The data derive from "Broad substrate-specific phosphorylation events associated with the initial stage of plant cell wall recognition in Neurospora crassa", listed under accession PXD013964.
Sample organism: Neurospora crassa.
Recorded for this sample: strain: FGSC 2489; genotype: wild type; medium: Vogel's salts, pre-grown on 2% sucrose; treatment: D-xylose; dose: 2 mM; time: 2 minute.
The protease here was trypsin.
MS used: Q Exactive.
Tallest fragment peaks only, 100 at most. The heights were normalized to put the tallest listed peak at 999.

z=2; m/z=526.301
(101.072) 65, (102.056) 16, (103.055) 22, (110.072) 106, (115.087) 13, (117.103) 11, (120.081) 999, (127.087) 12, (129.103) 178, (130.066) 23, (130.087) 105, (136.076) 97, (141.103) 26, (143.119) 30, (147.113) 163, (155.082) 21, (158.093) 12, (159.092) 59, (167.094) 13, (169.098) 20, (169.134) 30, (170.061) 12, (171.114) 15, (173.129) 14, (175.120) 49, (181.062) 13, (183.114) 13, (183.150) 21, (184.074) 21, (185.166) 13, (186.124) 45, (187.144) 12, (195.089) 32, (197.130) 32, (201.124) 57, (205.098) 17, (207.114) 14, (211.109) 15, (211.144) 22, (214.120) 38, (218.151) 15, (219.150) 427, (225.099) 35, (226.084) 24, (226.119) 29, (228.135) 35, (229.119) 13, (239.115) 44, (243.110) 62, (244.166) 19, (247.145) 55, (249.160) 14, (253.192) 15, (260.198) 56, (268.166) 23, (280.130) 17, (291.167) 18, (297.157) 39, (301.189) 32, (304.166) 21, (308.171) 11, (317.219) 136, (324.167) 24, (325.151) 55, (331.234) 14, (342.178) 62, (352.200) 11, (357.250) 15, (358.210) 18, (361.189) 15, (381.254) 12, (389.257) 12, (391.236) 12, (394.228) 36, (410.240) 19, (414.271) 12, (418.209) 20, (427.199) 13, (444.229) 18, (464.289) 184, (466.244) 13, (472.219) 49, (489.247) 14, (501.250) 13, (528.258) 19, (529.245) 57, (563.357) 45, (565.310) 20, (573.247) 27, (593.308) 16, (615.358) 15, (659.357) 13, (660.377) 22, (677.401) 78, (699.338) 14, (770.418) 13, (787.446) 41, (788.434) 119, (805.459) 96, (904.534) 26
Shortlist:
1. FVQNVFGLK [99%]
PTMs: none
Elemental formula: C51H78N12O12
Explained intensity: 65%
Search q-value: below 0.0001
Source protein: Mitochondrial import inner membrane translocase subunit TIM44 (tim44, Q1K930)
Species: Neurospora crassa
Matched peaks: imm(Q) at 101.07, imm(F) at 120.08, y1-H2O at 129.10, y1-NH3 at 130.09, int. GL-CO at 143.12, y1 at 147.11, int. GL at 171.11, int. NV-CO at 186.12, int. FG at 205.10, int. NV at 214.12, a2 at 219.15, int. VQ at 228.14, int. QN at 243.11, b2 at 247.15, y2 at 260.20, int. VFG at 304.17, y3 at 317.22, int. VQN at 342.18, int. NVF at 361.19, int. NVFG at 418.21, y4 at 464.29, b4-NH3 at 472.22, b4 at 489.25, y5 at 563.36, y6-NH3 at 660.38, y6 at 677.40, y7-NH3 at 788.43, y7 at 805.46, y8 at 904.53